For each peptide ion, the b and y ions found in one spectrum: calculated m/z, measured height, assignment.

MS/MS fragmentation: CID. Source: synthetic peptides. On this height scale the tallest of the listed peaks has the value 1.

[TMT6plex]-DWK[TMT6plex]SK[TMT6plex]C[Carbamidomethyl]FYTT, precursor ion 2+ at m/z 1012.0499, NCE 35
345.197, 0.08 = b1
531.245, 0.02 = y4
666.916, 0.09 = b5 2+
746.931, 0.12 = b6 2+
820.465, 0.27 = b7 2+
839.955, 1.00 = y9 2+
888.534, 0.32 = b3
901.997, 0.51 = b8 2+
952.521, 0.37 = b9 2+
975.566, 0.04 = b4
1048.533, 0.05 = y6
1135.566, 0.11 = y7
1332.824, 0.02 = b5
1492.823, 0.03 = y8
1678.903, 0.10 = y9

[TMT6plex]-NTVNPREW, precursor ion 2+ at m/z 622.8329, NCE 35
205.097, 0.02 = y1
334.140, 0.02 = y2
344.213, 0.17 = b1
351.172, 0.02 = y5 2+
445.261, 0.17 = b2
456.267, 0.55 = b6 2+
490.241, 0.04 = y3
520.788, 0.80 = b7 2+
544.329, 0.27 = b3
587.294, 0.30 = y4
658.372, 1.00 = b4
701.337, 0.17 = y5
755.425, 0.03 = b5
800.405, 0.15 = y6
901.453, 0.21 = y7

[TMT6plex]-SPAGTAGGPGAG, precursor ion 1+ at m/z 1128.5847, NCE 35
317.202, 0.04 = b1
415.194, 0.02 = y6
485.292, 0.12 = b3
486.231, 0.05 = y7
542.314, 0.16 = b4
643.361, 0.46 = b5
644.300, 0.15 = y9
714.398, 0.54 = b6
715.337, 0.16 = y10
771.420, 0.58 = b7
812.390, 0.93 = y11
828.441, 1.00 = b8
925.494, 0.03 = b9
982.516, 0.30 = b10
1053.553, 0.78 = b11

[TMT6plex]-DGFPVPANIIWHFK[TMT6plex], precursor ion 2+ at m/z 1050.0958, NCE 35
345.197, 0.11 = b1
376.276, 0.13 = y1
402.219, 0.13 = b2
523.344, 0.28 = y2
549.287, 0.49 = b3
646.340, 0.22 = b4
660.403, 0.34 = y3
677.895, 0.09 = y9 2+
727.430, 0.04 = y10 2+
745.408, 0.59 = b5
775.956, 0.10 = y11 2+
788.927, 0.06 = b12 2+
842.461, 0.01 = b6
846.482, 0.43 = y4
849.490, 0.02 = y12 2+
862.462, 0.04 = b13 2+
878.001, 0.15 = y13 2+
913.498, 0.07 = b7
959.566, 0.24 = y5
1027.541, 0.16 = b8
1072.651, 0.06 = y6
1140.625, 0.17 = b9
1186.693, 0.09 = y7
1253.709, 0.25 = b10
1257.731, 0.04 = y8
1354.783, 1.00 = y9
1439.788, 0.15 = b11
1453.852, 0.04 = y10
1550.905, 0.53 = y11
1576.847, 0.10 = b12
1697.973, 0.02 = y12
1723.916, 0.05 = b13
1754.994, 0.11 = y13

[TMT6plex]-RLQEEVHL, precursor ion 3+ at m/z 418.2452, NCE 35
132.102, 0.03 = y1
269.161, 0.03 = y2
368.229, 0.08 = y3
378.732, 0.05 = b4 2+
386.271, 0.05 = b1
443.253, 0.16 = b5 2+
492.787, 0.32 = b6 2+
497.272, 0.03 = y4
561.317, 1.00 = b7 2+
627.414, 0.01 = b3
984.568, 0.01 = b6

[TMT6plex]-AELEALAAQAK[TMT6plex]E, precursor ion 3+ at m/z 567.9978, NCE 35
352.711, 0.10 = y4 2+
388.229, 0.10 = y5 2+
423.748, 0.07 = y6 2+
430.250, 0.05 = b2
480.290, 0.05 = y7 2+
505.318, 1.00 = y2
576.355, 0.49 = y3
672.377, 0.05 = b4
704.414, 0.32 = y4
743.414, 0.17 = b5
775.451, 0.12 = y5
777.966, 0.05 = b11 2+
846.488, 0.05 = y6
856.498, 0.17 = b6
927.535, 0.15 = b7
998.572, 0.10 = b8

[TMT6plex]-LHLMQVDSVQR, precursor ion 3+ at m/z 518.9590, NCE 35
175.119, 0.02 = y1
240.660, 0.04 = b2 2+
245.143, 0.01 = y4 2+
297.202, 0.34 = b3 2+
302.656, 0.01 = y5 2+
303.178, 0.05 = y2
343.254, 0.04 = b1
362.723, 0.19 = b4 2+
402.246, 0.05 = y3
416.220, 0.05 = y7 2+
426.752, 1.00 = b5 2+
476.286, 0.20 = b6 2+
480.313, 0.40 = b2
481.740, 0.19 = y8 2+
489.278, 0.23 = y4
533.799, 0.19 = b7 2+
538.282, 0.02 = y9 2+
577.315, 0.05 = b8 2+
593.397, 0.34 = b3
604.305, 0.57 = y5
606.811, 0.02 = y10 2+
690.879, 0.05 = b10 2+
703.373, 0.47 = y6
724.438, 0.24 = b4
831.432, 0.36 = y7
852.496, 0.02 = b5
962.472, 0.05 = y8

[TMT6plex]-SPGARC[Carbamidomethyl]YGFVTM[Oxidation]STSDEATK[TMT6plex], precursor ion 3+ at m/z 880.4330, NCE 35
317.202, 0.14 = b1
376.276, 0.29 = y1
477.323, 0.29 = y2
548.361, 0.43 = y3
613.303, 0.14 = b9 2+
662.837, 0.43 = b10 2+
677.403, 1.00 = y4
713.361, 0.29 = b11 2+
786.879, 0.29 = b12 2+
792.430, 0.29 = y5
830.395, 0.29 = b13 2+
980.510, 0.29 = y7
981.948, 0.57 = b16 2+
1046.469, 0.29 = b17 2+
1049.493, 0.14 = y16 2+
1067.542, 0.43 = y8
1081.988, 0.29 = b18 2+
1162.048, 0.57 = y19 2+

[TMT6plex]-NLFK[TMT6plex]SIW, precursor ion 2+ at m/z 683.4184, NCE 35
344.213, 0.11 = b1
457.297, 0.09 = b2
481.315, 0.22 = b4 2+
524.831, 0.68 = b5 2+
581.373, 1.00 = b6 2+
604.366, 0.09 = b3
762.471, 0.09 = y4
909.540, 0.14 = y5
961.624, 0.01 = b4
1022.624, 0.09 = y6
1048.656, 0.01 = b5

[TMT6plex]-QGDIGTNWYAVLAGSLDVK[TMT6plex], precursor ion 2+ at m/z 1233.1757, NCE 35
358.229, 0.05 = b1
376.276, 0.23 = y1
415.250, 0.04 = b2
475.344, 0.99 = y2
530.277, 1.00 = b3
590.371, 0.30 = y3
601.371, 0.02 = y10 2+
643.361, 0.31 = b4
700.383, 0.14 = b5
703.455, 0.16 = y4
775.943, 0.01 = y12 2+
790.487, 0.20 = y5
801.430, 0.13 = b6
847.509, 0.76 = y6
911.999, 0.02 = y15 2+
915.473, 0.53 = b7
918.546, 0.92 = y7
968.541, 0.02 = y16 2+
1026.054, 0.01 = y17 2+
1031.630, 0.98 = y8
1101.553, 0.55 = b8
1130.698, 0.59 = y9
1201.735, 1.00 = y10
1264.616, 0.45 = b9
1335.653, 0.66 = b10
1364.799, 0.41 = y11
1434.721, 0.87 = b11
1547.806, 0.63 = b12
1550.878, 0.21 = y12
1618.843, 0.50 = b13
1664.921, 0.13 = y13
1675.864, 0.10 = b14
1762.896, 0.08 = b15
1765.969, 0.04 = y14
1822.990, 0.28 = y15
1936.074, 0.42 = y16
1991.007, 0.51 = b17

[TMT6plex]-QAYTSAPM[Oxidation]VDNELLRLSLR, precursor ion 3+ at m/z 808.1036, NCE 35
557.341, 1.00 = y9 2+
780.409, 0.40 = b5
786.432, 0.60 = y13 2+
851.446, 0.40 = b6
1124.596, 0.20 = b18 2+

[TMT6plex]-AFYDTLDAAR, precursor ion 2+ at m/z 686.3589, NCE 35
273.156, 0.06 = y5 2+
301.207, 0.11 = b1
317.193, 0.56 = y3
432.220, 0.03 = y4
448.276, 0.13 = b2
545.304, 0.03 = y5
611.339, 0.12 = b3
646.352, 0.91 = y6
726.366, 1.00 = b4
761.379, 0.06 = y7
827.414, 0.13 = b5
924.442, 0.13 = y8
940.498, 0.09 = b6
1055.525, 0.97 = b7
1071.510, 0.22 = y9
1126.562, 0.12 = b8
1197.599, 0.14 = b9

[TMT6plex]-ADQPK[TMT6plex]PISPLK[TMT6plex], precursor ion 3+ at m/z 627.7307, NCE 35
301.207, 0.06 = b1
337.226, 0.01 = y4 2+
376.276, 0.10 = y1
416.234, 0.99 = b2
442.294, 0.02 = y6 2+
489.360, 0.03 = y2
499.805, 1.00 = b5 2+
544.293, 0.20 = b3
548.332, 0.02 = b6 2+
586.413, 0.41 = y3
604.874, 0.63 = b7 2+
620.923, 0.10 = y7 2+
641.346, 0.01 = b4
648.390, 0.31 = b8 2+
669.450, 0.39 = y8 2+
673.445, 0.35 = y4
733.479, 0.92 = y9 2+
753.458, 0.09 = b10 2+
786.529, 0.02 = y5
790.992, 0.06 = y10 2+
883.581, 0.51 = y6
998.604, 0.04 = b5

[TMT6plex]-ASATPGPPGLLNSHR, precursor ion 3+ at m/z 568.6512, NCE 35
175.119, 0.02 = y1
257.130, 0.02 = y4 2+
312.178, 0.03 = y2
313.672, 0.02 = y5 2+
370.214, 0.01 = y6 2+
388.239, 0.02 = b2
399.210, 0.06 = y3
447.251, 0.14 = y8 2+
459.276, 0.08 = b3
495.778, 1.00 = y9 2+
513.253, 0.18 = y4
524.288, 0.08 = y10 2+
560.324, 0.49 = b4
623.339, 0.03 = y12 2+
626.337, 0.17 = y5
657.377, 0.01 = b5
714.398, 0.89 = b6
739.421, 0.06 = y6
765.417, 0.03 = b14 2+
796.442, 0.11 = y7
811.451, 0.01 = b7
893.495, 0.59 = y8
965.525, 0.02 = b9
990.548, 0.06 = y9
1047.569, 0.05 = y10
1078.609, 0.02 = b10